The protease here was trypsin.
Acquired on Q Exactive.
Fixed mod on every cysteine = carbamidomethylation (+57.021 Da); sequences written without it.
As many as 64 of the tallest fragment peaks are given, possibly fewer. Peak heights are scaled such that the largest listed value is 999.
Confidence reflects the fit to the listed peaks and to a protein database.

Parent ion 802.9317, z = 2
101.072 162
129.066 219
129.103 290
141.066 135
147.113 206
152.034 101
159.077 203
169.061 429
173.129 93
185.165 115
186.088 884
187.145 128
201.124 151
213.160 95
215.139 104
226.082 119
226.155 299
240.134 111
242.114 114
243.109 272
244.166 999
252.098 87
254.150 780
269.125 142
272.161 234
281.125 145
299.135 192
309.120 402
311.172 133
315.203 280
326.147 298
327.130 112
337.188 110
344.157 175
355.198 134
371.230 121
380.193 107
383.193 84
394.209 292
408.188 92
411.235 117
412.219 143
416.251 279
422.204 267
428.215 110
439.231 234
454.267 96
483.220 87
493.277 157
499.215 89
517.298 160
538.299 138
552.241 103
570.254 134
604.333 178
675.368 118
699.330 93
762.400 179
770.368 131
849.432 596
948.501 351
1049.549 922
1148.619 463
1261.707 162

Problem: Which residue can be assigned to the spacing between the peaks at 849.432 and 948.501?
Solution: The gap is 99.069, which matches valine (V), residue mass 99.068.

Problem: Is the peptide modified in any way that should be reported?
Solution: No, none.

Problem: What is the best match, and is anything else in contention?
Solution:
1) GQGTLVTVSSASTTAPK [high, 99%]

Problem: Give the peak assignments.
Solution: 101.072 -> Imm-Q; 129.103 -> y_1-H2O; 141.066 -> internal GT-H2O; 147.113 -> y_1; 159.077 -> internal GT; 169.061 -> b_2-NH3; 173.129 -> internal VT-CO; 185.165 -> internal LV-CO; 186.088 -> b_2; 187.145 -> internal TL-CO; 201.124 -> internal VT; 213.160 -> internal LV; 215.139 -> internal TL; 226.082 -> b_3-NH3; 226.155 -> y_2-H2O; 243.109 -> b_3; 244.166 -> y_2; 254.150 -> internal GTL-H2O; 272.161 -> internal GTL; 315.203 -> y_3; 326.147 -> b_4-H2O; 327.130 -> b_4-NH3; 344.157 -> b_4; 371.230 -> internal GTLV; 416.251 -> y_4; 439.231 -> b_5-H2O; 517.298 -> y_5; 538.299 -> b_6-H2O; 604.333 -> y_6; 675.368 -> y_7; 762.400 -> y_8; 849.432 -> y_9; 948.501 -> y_10; 1049.549 -> y_11; 1148.619 -> y_12; 1261.707 -> y_13

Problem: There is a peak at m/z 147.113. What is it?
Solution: The peak at m/z 147.113 comes from y_1, that is, the last residue (K), charge 1+.